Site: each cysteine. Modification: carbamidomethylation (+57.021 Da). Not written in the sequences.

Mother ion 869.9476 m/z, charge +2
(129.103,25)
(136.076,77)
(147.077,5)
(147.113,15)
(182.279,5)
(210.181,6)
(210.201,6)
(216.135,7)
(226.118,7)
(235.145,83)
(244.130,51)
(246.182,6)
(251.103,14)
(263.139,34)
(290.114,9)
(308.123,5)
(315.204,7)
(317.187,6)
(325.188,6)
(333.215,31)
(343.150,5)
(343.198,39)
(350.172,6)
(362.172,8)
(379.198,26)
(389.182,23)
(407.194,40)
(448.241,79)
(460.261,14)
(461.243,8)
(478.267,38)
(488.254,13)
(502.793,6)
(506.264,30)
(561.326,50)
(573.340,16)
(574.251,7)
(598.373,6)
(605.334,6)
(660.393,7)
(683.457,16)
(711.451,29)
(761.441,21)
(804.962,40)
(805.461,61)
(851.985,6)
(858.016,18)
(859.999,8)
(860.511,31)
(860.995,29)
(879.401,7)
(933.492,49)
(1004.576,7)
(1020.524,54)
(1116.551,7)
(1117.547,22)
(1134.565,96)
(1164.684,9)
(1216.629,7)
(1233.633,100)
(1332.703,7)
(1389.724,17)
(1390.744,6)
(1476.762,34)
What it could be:
* VYSGVVNSGDTVLN(deam)SVK	0.99
Modified residues: deamidation on N14 | Chemical formula: C75H123N19O28 | Error: +1.2 ppm | Share of listed intensity explained: 74% | Cleavages seen: 14 of 16 | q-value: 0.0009 | Measured neutral mass: 1737.881 Da
Identified fragments: 129.103 = y1-18 | 136.076 = imm. Y | 147.113 = y1 | 226.118 = int. SGV-18 | 235.145 = a2 | 244.130 = int. SGV | 246.182 = y2 | 251.103 = int. YS | 263.139 = b2 | 290.114 = int. YSG-18 | 308.123 = int. YSG | 315.204 = y3-18 | 333.215 = y3 | 343.198 = int. SGVV | 350.172 = b3 | 379.198 = a4 | 389.182 = b4-18 | 407.194 = b4 | 448.241 = y4 | 478.267 = a5 | 488.254 = b5-18 | 506.264 = b5 | 561.326 = y5 | 605.334 = b6 | 660.393 = y6 | 761.441 = y7 | 933.492 = y9 | 1020.524 = y10 | 1116.551 = y11-18 | 1117.547 = y11-17 | 1134.565 = y11 | 1233.633 = y12 | 1332.703 = y13 | 1389.724 = y14 | 1476.762 = y15

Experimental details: Proteins were subjected to digestion with trypsin. MS instrument: Q Exactive | fragmentation: HCD.